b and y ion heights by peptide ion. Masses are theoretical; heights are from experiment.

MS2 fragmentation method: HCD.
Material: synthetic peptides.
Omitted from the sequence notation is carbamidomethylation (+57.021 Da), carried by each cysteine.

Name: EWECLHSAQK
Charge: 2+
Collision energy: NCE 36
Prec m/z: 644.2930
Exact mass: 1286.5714
mz=147.113 int=0.78 (y1)
mz=275.171 int=0.23 (y2)
mz=316.129 int=0.29 (b2)
mz=346.208 int=0.33 (y3)
mz=422.211 int=0.06 (y7++)
mz=433.241 int=0.91 (y4)
mz=445.172 int=0.05 (b3)
mz=570.299 int=1.00 (y5)
mz=683.383 int=0.40 (y6)
mz=843.414 int=0.66 (y7)
mz=855.345 int=0.05 (b6)
mz=972.457 int=0.79 (y8)

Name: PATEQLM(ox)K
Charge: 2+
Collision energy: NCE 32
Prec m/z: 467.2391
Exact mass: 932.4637
mz=147.113 int=0.39 (y1)
mz=169.097 int=1.00 (b2)
mz=270.145 int=0.19 (b3)
mz=294.148 int=0.52 (y2)
mz=399.187 int=0.12 (b4)
mz=407.232 int=0.24 (y3)
mz=527.246 int=0.26 (b5)
mz=535.291 int=0.23 (y4)
mz=640.330 int=0.17 (b6)
mz=664.333 int=0.20 (y5)
mz=765.381 int=0.92 (y6)
mz=787.365 int=0.04 (b7)
mz=836.418 int=0.82 (y7)

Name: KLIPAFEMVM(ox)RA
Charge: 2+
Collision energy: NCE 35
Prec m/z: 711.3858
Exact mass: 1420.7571
mz=242.186 int=0.31 (b2)
mz=246.156 int=0.03 (y2)
mz=355.270 int=0.97 (b3)
mz=492.260 int=0.06 (y4)
mz=534.254 int=0.26 (y9++)
mz=590.796 int=0.06 (y10++)
mz=623.300 int=0.11 (y5)
mz=647.338 int=0.03 (y11++)
mz=752.343 int=0.11 (y6)
mz=899.411 int=0.14 (y7)
mz=970.448 int=0.14 (y8)
mz=1067.501 int=1.00 (y9)
mz=1180.585 int=0.09 (y10)

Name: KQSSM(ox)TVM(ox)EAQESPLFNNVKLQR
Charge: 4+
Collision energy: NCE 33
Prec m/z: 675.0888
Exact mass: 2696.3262
mz=175.119 int=0.27 (y1)
mz=257.161 int=0.03 (b2)
mz=303.178 int=0.14 (y2)
mz=340.158 int=0.09 (b6++)
mz=344.193 int=0.05 (b3)
mz=389.692 int=0.07 (b7++)
mz=410.244 int=0.14 (y10+++)
mz=416.262 int=0.28 (y3)
mz=436.259 int=0.08 (y7++)
mz=439.254 int=0.03 (y11+++)
mz=463.210 int=0.16 (b8++)
mz=509.793 int=0.31 (y8++)
mz=527.731 int=0.10 (b9++)
mz=544.357 int=0.32 (y4)
mz=563.249 int=0.06 (b10++)
mz=566.335 int=0.18 (y9++)
mz=578.260 int=0.14 (b5)
mz=614.862 int=1.00 (y10++)
mz=643.425 int=0.09 (y5)
mz=658.378 int=0.55 (y11++)
mz=679.308 int=0.26 (b6)
mz=722.899 int=0.30 (y12++)
mz=757.468 int=0.18 (y6)
mz=761.365 int=0.09 (b20+++)
mz=786.928 int=0.18 (y13++)
mz=822.447 int=0.16 (y14++)
mz=871.511 int=0.41 (y7)
mz=886.968 int=0.08 (y15++)
mz=925.412 int=0.08 (b8)
mz=960.486 int=0.09 (y16++)
mz=1018.579 int=0.34 (y8)
mz=1054.454 int=0.07 (b9)
mz=1125.491 int=0.06 (b10)
mz=1131.663 int=0.08 (y9)
mz=1228.716 int=0.24 (y10)
mz=1315.748 int=0.07 (y11)

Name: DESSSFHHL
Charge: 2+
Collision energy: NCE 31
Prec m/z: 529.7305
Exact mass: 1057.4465
mz=132.102 int=0.06 (y1)
mz=245.077 int=0.81 (b2)
mz=269.161 int=0.47 (y2)
mz=320.664 int=0.07 (y5++)
mz=332.109 int=0.13 (b3)
mz=364.180 int=0.11 (y6++)
mz=406.220 int=0.27 (y3)
mz=407.696 int=0.18 (y7++)
mz=472.217 int=0.03 (y8++)
mz=553.288 int=0.12 (y4)
mz=640.320 int=0.39 (y5)
mz=727.352 int=0.38 (y6)
mz=814.384 int=1.00 (y7)